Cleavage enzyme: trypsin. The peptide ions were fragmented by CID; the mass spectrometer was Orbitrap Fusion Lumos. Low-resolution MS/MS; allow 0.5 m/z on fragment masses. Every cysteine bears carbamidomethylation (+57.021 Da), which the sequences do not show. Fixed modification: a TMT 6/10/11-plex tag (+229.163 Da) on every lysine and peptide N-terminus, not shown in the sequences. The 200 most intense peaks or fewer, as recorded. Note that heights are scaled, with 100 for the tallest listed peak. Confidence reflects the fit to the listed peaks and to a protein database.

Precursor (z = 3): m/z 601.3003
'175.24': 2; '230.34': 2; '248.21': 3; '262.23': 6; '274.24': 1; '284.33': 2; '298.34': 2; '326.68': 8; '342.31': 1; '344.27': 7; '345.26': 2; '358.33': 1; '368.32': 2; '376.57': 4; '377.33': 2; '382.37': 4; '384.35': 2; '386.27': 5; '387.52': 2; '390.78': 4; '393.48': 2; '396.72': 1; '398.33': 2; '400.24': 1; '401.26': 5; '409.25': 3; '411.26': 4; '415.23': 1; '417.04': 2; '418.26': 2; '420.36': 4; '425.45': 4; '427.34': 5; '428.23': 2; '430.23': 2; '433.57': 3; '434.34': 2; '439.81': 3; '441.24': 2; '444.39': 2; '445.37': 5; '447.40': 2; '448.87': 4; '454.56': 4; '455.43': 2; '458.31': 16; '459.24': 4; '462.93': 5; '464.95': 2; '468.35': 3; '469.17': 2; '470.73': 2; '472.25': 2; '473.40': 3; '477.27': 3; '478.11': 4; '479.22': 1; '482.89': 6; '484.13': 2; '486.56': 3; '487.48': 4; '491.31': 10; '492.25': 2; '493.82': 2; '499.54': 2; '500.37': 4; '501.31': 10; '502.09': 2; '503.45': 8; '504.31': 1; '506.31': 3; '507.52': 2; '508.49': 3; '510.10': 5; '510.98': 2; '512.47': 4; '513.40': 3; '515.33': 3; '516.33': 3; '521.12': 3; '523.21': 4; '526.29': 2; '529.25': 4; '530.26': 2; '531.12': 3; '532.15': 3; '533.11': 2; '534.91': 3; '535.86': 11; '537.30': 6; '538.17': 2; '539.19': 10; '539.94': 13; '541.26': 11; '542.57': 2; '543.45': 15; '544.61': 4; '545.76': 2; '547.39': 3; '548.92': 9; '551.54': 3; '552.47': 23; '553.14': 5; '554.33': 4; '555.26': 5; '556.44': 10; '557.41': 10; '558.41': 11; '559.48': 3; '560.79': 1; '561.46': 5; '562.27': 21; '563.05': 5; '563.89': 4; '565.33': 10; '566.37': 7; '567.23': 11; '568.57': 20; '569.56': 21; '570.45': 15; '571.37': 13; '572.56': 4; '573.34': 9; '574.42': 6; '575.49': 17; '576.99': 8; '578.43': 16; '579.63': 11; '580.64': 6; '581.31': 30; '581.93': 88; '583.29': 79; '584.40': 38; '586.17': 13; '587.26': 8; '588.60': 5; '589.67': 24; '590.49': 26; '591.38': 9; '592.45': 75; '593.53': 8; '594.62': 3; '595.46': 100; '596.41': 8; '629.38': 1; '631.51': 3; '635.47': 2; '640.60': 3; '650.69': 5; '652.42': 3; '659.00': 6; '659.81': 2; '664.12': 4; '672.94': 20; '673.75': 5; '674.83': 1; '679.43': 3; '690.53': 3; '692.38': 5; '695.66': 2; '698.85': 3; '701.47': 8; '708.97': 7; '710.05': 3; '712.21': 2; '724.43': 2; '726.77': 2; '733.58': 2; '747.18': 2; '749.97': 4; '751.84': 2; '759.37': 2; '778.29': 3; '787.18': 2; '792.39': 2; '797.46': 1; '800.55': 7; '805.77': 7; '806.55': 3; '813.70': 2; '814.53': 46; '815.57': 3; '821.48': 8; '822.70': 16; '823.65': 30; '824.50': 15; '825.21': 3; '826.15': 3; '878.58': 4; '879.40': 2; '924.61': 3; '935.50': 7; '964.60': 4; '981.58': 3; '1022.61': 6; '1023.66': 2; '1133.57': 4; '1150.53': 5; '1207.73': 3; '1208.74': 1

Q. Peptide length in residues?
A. A total of 14 residues.

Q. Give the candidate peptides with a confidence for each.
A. RHEQSGGPEHGPER
Estimated confidence: 0.99

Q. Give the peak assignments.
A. y3 = 401.26 | y4 = 458.31 | y6 = 724.43 | y7 = 821.48 | y9 = 935.50 | y11 = 1150.53 | b1 = 386.27 | b3 = 652.42 | b3++ = 326.68 | b7 = 981.58 | b7++ = 491.31 | b8++ = 539.94 | b10++ = 672.94 | b11++ = 701.47 | b13++ = 814.53 | b13+++ = 543.45 | y4 iso1 = 459.24

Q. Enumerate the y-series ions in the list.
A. y3, y4, y6, y7, y9 and y11.

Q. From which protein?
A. pre-mRNA 3' end processing protein WDR33 (WDR33, Q9C0J8), residues 974 to 987.

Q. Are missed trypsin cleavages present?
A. Missed sites: 1, after R1.

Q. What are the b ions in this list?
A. b1, b3, b7, b8, b10, b11 and b13.